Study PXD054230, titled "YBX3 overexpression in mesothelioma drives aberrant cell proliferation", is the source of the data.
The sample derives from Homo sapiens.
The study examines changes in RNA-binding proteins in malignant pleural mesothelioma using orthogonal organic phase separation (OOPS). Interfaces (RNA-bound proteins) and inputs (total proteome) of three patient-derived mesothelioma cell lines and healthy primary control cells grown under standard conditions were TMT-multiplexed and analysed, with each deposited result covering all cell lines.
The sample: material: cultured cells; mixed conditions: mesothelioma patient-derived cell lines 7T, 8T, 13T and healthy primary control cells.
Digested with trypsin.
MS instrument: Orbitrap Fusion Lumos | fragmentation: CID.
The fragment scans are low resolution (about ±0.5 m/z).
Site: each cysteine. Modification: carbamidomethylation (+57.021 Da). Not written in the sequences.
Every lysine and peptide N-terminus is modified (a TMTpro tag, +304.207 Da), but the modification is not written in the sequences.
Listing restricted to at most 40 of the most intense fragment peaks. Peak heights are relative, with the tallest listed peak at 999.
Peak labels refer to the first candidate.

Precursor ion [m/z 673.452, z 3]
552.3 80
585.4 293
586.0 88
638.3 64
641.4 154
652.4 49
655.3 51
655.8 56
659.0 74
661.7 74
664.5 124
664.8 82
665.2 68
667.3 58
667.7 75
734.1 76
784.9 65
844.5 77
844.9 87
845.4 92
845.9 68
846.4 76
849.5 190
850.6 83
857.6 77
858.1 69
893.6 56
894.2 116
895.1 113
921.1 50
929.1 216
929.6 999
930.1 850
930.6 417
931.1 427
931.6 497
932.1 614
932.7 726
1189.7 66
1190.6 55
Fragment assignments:
m/z 552.3: y2+
m/z 849.5: y5+
m/z 641.4: y6++
m/z 585.4: b2++
m/z 734.1: b5++
m/z 850.6: y5+ 13C
Assignment: KKPTVTK
Confidence: 0.90
Modifications: only the fixed ones; Monoisotopic mass: 2017.3406 Da; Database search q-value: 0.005; From protein: Translocating chain-associated membrane protein 1 (TRAM1, Q15629); Location: 336-342; Species: Homo sapiens; Order not shown by the fragments: P3-V5, T6-K7